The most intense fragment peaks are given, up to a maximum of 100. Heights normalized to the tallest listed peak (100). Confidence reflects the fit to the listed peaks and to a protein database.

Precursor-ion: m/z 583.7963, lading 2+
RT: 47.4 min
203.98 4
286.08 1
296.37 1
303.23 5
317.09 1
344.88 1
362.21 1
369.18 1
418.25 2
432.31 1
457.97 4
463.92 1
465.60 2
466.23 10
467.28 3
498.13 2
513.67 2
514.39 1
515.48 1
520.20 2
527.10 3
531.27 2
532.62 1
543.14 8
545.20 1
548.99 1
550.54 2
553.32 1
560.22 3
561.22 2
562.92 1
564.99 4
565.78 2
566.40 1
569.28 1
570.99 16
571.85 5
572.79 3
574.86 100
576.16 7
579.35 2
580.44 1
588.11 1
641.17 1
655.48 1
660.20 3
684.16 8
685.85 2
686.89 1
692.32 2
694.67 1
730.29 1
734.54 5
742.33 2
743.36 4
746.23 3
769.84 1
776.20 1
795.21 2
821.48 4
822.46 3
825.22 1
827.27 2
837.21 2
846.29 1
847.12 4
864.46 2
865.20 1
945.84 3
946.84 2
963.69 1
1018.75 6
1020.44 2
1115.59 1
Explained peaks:
| m/z | ion |
|---|---|
| 203.98 | y2+ +GK |
| 466.23 | y4+ +YV |
| 579.35 | y5+ +I |
| 457.97 | b4-NH3+ |
| 570.99 | b5-NH3+ |
| 684.16 | b6-NH3+ |
| 560.22 | a5+ |
| 574.86 | precursor-H2O++ |
| 467.28 | y4+ 13C |
| 571.85 | b5-NH3+ 13C |
Likeliest peptide: QC[Propionamide]DGIIYVGK 0.99
Modified residues: propionamide on C2
Calculated mass: 1165.5801 Da
Precursor error: -1.8 ppm
Backbone bonds with an ion: 3 of 9
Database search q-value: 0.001
Protein match: LacI family transcriptional regulator (CPZ25_001705, A0A4V1GLK2)
Location: 116-125
Order not shown by the fragments: Q1-I5, Y7-V8, G9-K10

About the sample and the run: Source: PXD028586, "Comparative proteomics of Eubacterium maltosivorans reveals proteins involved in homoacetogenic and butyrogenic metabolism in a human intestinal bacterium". This sample is of Eubacterium maltosivorans origin. Sample details: material: cells; time: late exponential phase. enzyme=trypsin. Fragmentation was carried out by CID, with LTQ Orbitrap as the instrument. Fragments were measured at unit resolution, so match them within 0.5 m/z.